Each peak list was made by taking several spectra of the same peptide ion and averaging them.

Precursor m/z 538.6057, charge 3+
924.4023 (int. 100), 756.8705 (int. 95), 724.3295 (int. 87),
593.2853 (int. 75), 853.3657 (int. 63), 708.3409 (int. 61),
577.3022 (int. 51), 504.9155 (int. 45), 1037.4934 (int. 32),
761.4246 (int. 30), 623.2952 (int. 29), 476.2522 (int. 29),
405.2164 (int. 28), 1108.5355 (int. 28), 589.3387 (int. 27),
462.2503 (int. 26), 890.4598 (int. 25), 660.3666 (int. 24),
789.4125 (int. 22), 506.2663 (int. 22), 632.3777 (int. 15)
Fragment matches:
* 462.25 = y4
* 593.29 = y5
* 724.33 = y6
* 853.37 = y7
* 924.40 = y8
* 1037.49 = y9
* 1108.54 = y10
* 623.30 = y11^2
* 708.34 = y13^2
* 756.87 = y14^2
* 504.92 = y14^3
* 506.27 = b5
* 577.30 = b6
* 761.42 = b8
* 890.46 = b9
* 405.22 = int PGLH
* 476.25 = int PGLHA
* 589.34 = int PGLHAL
Candidate peptides:
  TPGLHALAEMMDSIK (99%)
Modified residues: none
Formula: C69H116N18O22S2
Monoisotopic mass: 1612.7953 Da
Share of listed intensity explained: 93%

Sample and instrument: The analysed material came from Zea mays. Fragmentation mode: CID.